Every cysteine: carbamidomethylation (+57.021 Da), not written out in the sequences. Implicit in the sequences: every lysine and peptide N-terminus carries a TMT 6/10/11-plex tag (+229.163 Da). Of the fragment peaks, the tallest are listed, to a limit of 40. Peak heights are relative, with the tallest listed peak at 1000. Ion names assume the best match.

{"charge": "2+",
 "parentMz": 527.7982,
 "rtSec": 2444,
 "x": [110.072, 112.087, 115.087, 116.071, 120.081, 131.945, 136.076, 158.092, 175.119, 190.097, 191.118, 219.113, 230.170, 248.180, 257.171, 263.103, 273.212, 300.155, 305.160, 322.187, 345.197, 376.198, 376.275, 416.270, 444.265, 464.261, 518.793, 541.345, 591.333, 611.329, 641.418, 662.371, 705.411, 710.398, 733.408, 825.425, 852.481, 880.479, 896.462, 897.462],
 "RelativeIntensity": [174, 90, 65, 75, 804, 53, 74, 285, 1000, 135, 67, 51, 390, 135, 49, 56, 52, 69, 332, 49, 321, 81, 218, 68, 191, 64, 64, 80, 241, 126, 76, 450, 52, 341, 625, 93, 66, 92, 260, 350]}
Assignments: y1 175.119; y2 322.187; y4 464.261; y5 611.329; y6 710.398; b1 345.197; b2 444.265; b3 591.333; b4 662.371; b5 733.408; b6 880.479; y1-NH3 158.092; y2-NH3 305.160; y3-NH3 376.198; a2 416.270; a5 705.411; a6 852.481; precursor-H2O²⁺ 518.793; int. FA-CO 191.118; int. FA 219.113; imm R-NH3 112.087; imm F 120.081; cleaved tag 230.170
Assignment: DVFAAFR 99%
Mods: only the fixed ones; Matched intensity: 74%; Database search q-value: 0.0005; Taxon: Oceanidesulfovibrio marinus; Observed mass: 1053.582 Da; Stretches of unproven order: none

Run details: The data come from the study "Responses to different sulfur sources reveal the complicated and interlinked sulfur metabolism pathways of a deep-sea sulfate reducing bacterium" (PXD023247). Sample species: Oceanidesulfovibrio marinus. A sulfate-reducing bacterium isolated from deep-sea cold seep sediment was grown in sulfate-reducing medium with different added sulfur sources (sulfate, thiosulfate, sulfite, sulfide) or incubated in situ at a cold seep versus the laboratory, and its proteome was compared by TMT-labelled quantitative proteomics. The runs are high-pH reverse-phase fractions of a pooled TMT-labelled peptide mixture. Sample conditions: run type: fraction series; strain: CS1; material: cells. The proteins underwent trypsin digestion. How were the spectra acquired? On Q Exactive Plus, using HCD.